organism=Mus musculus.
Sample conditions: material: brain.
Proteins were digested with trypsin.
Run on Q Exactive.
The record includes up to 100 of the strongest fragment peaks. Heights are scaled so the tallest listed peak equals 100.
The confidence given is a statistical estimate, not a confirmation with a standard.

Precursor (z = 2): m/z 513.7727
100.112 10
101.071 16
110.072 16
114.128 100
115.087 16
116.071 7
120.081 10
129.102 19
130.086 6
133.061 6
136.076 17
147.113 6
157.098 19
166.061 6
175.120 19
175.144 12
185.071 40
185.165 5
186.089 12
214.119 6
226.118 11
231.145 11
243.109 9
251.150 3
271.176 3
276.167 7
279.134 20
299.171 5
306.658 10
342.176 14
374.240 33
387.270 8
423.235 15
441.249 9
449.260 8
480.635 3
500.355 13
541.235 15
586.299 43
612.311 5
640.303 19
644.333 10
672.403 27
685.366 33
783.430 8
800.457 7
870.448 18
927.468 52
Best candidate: VGGQVYFTR
Assignment confidence: very high, 99%
Formula: C47H71N13O13; Calculated monoisotopic mass: 1025.5294 Da; Cleavages seen: 8 of 8; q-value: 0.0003; Protein: BTB/POZ domain-containing protein KCTD16 (Kctd16, Q5DTY9); Residues whose order the peaks leave open: none
Marked peaks: Imm-Q 101.071 | Imm-F 120.081 | a2 129.102 | Imm-Y 136.076 | b2 157.098 | y1 175.120 | b3 214.119 | internal GGQ 243.109 | y2 276.167 | b4 342.176 | y3 423.235 | b5 441.249 | y4 586.299 | y5 685.366 | y7 870.448 | y8 927.468